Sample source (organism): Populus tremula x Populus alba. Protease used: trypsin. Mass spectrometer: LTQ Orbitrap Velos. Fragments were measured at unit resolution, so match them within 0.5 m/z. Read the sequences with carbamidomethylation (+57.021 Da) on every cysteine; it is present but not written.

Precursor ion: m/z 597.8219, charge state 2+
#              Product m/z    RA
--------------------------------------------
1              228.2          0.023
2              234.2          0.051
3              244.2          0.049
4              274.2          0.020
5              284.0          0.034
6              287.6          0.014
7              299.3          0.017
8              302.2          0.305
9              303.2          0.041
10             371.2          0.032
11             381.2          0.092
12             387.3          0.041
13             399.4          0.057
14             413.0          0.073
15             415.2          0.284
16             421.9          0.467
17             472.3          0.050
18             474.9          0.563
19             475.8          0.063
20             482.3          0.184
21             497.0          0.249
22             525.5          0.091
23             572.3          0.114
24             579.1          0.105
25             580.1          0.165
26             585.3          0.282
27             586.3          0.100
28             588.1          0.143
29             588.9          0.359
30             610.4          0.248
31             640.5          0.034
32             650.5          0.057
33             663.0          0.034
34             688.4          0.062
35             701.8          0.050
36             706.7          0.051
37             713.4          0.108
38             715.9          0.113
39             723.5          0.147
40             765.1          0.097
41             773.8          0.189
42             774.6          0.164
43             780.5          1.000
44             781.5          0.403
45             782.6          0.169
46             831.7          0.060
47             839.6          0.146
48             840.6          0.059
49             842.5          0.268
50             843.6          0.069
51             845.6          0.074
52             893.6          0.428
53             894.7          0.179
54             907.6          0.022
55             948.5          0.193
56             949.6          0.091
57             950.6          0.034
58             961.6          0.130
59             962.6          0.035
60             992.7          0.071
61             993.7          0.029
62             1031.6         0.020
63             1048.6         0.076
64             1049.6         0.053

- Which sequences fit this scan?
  {"SDVLGLQTFSK": "99%"}

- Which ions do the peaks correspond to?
  y2 = 234.2, a3 = 274.2, b3 = 302.2, y3 = 381.2, a4 = 387.3, b4 = 415.2, b5 = 472.3, y4 = 482.3, y9 2+ = 497.0, b6 = 585.3, b6 iso1 = 586.3, parent-H2O 2+ = 588.9, y5 = 610.4, b7 = 713.4, y6 = 723.5, y7 = 780.5, y7 iso1 = 781.5, y8 = 893.6, y8 iso1 = 894.7, b9 = 961.6, b9 iso1 = 962.6, y9 = 992.7, y9 iso1 = 993.7, b10-NH3 = 1031.6, b10 = 1048.6, b10 iso1 = 1049.6

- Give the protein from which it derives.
  Uncharacterized protein (D5086_029068, A0ACC4ATT1), residues 63 to 73; the same sequence is also encoded elsewhere (other genes: 1).

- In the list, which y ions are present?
  y2, y3, y4, y5, y6, y7, y8 and y9.